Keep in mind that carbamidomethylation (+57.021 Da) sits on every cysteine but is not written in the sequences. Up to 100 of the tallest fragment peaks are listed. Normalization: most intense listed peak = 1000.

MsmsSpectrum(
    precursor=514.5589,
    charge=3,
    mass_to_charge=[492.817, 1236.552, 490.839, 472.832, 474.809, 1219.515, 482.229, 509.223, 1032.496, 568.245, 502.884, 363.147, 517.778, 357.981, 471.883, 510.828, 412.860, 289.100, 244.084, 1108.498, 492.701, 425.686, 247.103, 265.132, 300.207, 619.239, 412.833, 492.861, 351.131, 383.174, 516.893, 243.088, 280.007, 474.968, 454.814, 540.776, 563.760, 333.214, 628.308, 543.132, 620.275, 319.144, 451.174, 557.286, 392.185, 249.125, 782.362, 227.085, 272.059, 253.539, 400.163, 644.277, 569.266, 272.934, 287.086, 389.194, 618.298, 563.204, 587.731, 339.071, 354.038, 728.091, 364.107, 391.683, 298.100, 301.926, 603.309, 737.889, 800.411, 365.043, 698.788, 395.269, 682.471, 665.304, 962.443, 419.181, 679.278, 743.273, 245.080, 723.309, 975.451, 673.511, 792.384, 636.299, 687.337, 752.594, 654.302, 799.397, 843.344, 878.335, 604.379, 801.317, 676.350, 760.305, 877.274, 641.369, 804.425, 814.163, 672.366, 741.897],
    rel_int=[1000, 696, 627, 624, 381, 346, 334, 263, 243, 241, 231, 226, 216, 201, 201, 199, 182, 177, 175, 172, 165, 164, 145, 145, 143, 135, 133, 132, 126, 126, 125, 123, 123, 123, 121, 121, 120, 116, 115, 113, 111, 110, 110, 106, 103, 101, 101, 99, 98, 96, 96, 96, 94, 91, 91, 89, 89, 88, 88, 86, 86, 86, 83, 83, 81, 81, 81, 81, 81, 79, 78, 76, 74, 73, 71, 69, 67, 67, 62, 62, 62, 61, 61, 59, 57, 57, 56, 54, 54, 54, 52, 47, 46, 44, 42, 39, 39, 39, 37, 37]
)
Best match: QCQYYQNHCLK 90%
PTMs: only the fixed ones
Theoretical neutral mass: 1540.6551 Da
Bond coverage: 4 of 10
Source protein: Chromosome stability protein 9 (CST9, Q06032)
Residues: 139-149
Organism: Saccharomyces cerevisiae
Peak annotations: y4 = 557.286, y6 = 799.397, y7 = 962.443, b2 = 289.100, b5 = 743.273, y5-NH3 = 654.302, y6-NH3 = 782.362, y6-NH3++ = 391.683, y8-NH3 = 1108.498, y9-NH3 = 1236.552, y10-NH3++ = 698.788

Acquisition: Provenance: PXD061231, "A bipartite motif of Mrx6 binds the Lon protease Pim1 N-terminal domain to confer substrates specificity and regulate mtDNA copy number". The sample analysed here came from Saccharomyces cerevisiae. The study asks how the Pet20-domain protein Mrx6, with Pet20 and Mam33, regulates mitochondrial DNA copy number in budding yeast through the Lon protease Pim1. Mitochondrial proteomes and immunoprecipitates from wild-type and mutant strains were analysed by LC-MS/MS to find proteins stabilised when the Mrx6-Pim1 interaction is lost. Conditions of this sample: material: mitochondria. Proteins were cut into peptides with trypsin. Which instrument? impact II. Where isotope peaks gave a fragment's charge, it was converted to its singly charged m/z.